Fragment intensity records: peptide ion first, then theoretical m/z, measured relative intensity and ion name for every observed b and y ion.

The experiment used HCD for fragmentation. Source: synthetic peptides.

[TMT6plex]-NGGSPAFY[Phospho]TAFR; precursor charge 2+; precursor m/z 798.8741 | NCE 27
175.119=65 (y_1)
322.187=29 (y_2)
344.213=52 (b_1)
401.235=19 (b_2)
458.256=19 (b_3)
545.288=100 (b_4)
713.378=20 (b_6)
737.302=10 (y_5)
860.446=18 (b_7)
955.407=15 (y_7)
1052.460=73 (y_8)
1103.476=9 (b_8)
1196.514=12 (y_10)
1253.535=26 (y_11)
1275.561=20 (b_10)
1422.629=31 (b_11)

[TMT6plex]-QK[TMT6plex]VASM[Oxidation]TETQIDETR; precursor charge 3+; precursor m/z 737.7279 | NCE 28
276.167=100 (y_2)
405.209=75 (y_3)
407.781=50 (b_3(2+))
443.300=50 (b_4(2+))
486.816=25 (b_5(2+))
560.333=25 (b_6(2+))
675.379=50 (b_8(2+))
789.932=25 (b_10(2+))
903.987=50 (b_12(2+))
968.509=50 (b_13(2+))

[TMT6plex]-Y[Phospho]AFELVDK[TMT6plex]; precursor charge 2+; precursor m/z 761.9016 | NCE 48
376.276=100 (y_1)
473.200=97 (b_1)
491.303=29 (y_2)
544.237=51 (b_2)
590.371=14 (y_3)
691.305=35 (b_3)
703.455=9 (y_4)
820.348=52 (b_4)
832.498=4 (y_5)
933.432=9 (b_5)
979.566=2 (y_6)
1032.500=2 (b_6)
1050.603=2 (y_7)
1147.527=2 (b_7)

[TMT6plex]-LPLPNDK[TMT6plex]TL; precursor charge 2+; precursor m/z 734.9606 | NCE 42
343.254=100 (b_1)
440.307=19 (b_2)
458.769=7 (y_6(2+))
553.391=15 (b_3)
590.407=40 (y_3)
618.889=1 (b_7(2+))
705.434=8 (y_4)
819.477=7 (y_5)
879.514=5 (b_6)
916.530=51 (y_6)
1029.614=6 (y_7)
1126.667=20 (y_8)

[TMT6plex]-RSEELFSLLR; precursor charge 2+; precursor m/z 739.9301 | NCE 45
175.119=100 (y_1)
288.203=9 (y_2)
386.271=12 (b_1)
401.287=7 (y_3)
422.740=17 (b_5(2+))
488.319=7 (y_4)
496.274=19 (b_6(2+))
539.790=15 (b_7(2+))
602.346=9 (b_3)
635.388=5 (y_5)
731.389=27 (b_4)
748.472=11 (y_6)
844.473=10 (b_5)
877.514=8 (y_7)
1006.557=5 (y_8)
1078.573=7 (b_7)
1093.589=10 (y_9)
1304.741=4 (b_9)

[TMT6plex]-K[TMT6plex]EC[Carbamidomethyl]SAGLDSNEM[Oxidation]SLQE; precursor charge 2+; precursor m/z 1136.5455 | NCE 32
276.119=19 (y_2)
389.203=5 (y_3)
587.428=16 (b_1)
623.271=3 (y_5)
660.355=95 (b_8(2+))
703.871=10 (b_9(2+))
716.471=12 (b_2)
760.893=37 (b_10(2+))
825.414=100 (b_11(2+))
898.932=48 (b_12(2+))
942.448=50 (b_13(2+))
963.533=11 (b_4)
998.990=20 (b_14(2+))
1034.570=17 (b_5)
1063.019=20 (b_15(2+))
1091.592=11 (b_6)
1204.676=16 (b_7)
1319.703=36 (b_8)
1406.735=6 (b_9)
1520.778=8 (b_10)
1649.821=6 (b_11)

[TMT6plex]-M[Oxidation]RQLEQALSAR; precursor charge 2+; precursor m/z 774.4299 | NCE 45
175.119=100 (y_1)
246.156=14 (y_2)
333.188=11 (y_3)
446.272=10 (y_4)
517.309=16 (y_5)
586.331=10 (y_10(2+))
645.368=29 (y_6)
774.410=18 (y_7)
887.495=18 (y_8)
1015.553=18 (y_9)

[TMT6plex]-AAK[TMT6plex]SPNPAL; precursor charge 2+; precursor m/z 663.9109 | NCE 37
203.139=2 (y_2)
300.192=20 (y_3)
301.207=10 (b_1)
372.244=5 (b_2)
408.771=22 (b_4(2+))
457.297=1 (b_5(2+))
511.287=3 (y_5)
513.811=1 (y_8(2+))
514.319=100 (b_6(2+))
562.845=19 (b_7(2+))
598.364=30 (b_8(2+))
729.502=5 (b_3)
816.534=6 (b_4)
955.577=2 (y_7)
1026.615=3 (y_8)
1027.630=14 (b_6)

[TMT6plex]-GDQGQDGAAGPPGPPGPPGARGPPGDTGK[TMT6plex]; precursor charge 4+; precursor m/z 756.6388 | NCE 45
376.276=44 (y_1)
402.219=100 (b_2)
433.297=18 (y_2)
479.264=12 (y_8(2+))
530.277=56 (b_3)
534.345=54 (y_3)
562.976=14 (y_16(3+))
587.299=49 (b_4)
646.685=17 (y_19(3+))
649.372=10 (y_4)
669.870=40 (y_12(2+))
706.393=15 (y_5)
715.357=45 (b_5)
718.396=43 (y_13(2+))
746.907=40 (y_14(2+))
795.433=92 (y_15(2+))
803.446=21 (y_6)
830.384=79 (b_6)
843.960=37 (y_16(2+))
872.471=36 (y_17(2+))
887.406=65 (b_7)
900.499=22 (y_7)
920.997=32 (y_18(2+))
957.520=21 (y_8)
958.443=60 (b_8)
998.034=17 (y_20(2+))
1029.480=36 (b_9)
1086.501=50 (b_10)

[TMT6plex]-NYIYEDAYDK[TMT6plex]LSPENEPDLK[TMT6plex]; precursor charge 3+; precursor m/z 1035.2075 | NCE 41
344.213=95 (b_1)
376.276=62 (y_1)
489.360=100 (y_2)
507.276=97 (b_2)
604.387=6 (y_3)
620.361=56 (b_3)
701.440=66 (y_4)
783.424=19 (b_4)
830.482=5 (y_5)
864.501=3 (y_11(2+))
867.443=12 (b_10(2+))
912.466=10 (b_5)
923.985=4 (b_11(2+))
944.525=8 (y_6)
967.501=4 (b_12(2+))
1027.493=30 (b_6)
1098.531=8 (b_7)
1170.620=11 (y_8)
1257.652=4 (y_9)
1376.621=6 (b_9)

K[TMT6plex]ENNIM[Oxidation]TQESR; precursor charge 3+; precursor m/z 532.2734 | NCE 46
175.119=64 (y_1)
262.151=97 (y_2)
301.179=3 (b_3(2+))
358.200=5 (b_4(2+))
391.194=25 (y_3)
487.308=100 (b_2)
519.252=42 (y_4)
601.351=89 (b_3)
620.300=83 (y_5)
715.394=100 (b_4)
767.335=16 (y_6)
828.478=3 (b_5)
880.419=3 (y_7)

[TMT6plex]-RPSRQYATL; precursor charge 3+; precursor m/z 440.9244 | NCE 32
132.102=100 (y_1)
193.639=44 (b_1(2+))
233.150=89 (y_2)
363.732=33 (b_4(2+))
427.762=22 (b_5(2+))
509.293=33 (b_6(2+))
544.812=44 (b_7(2+))
595.336=33 (b_8(2+))
935.495=22 (y_8)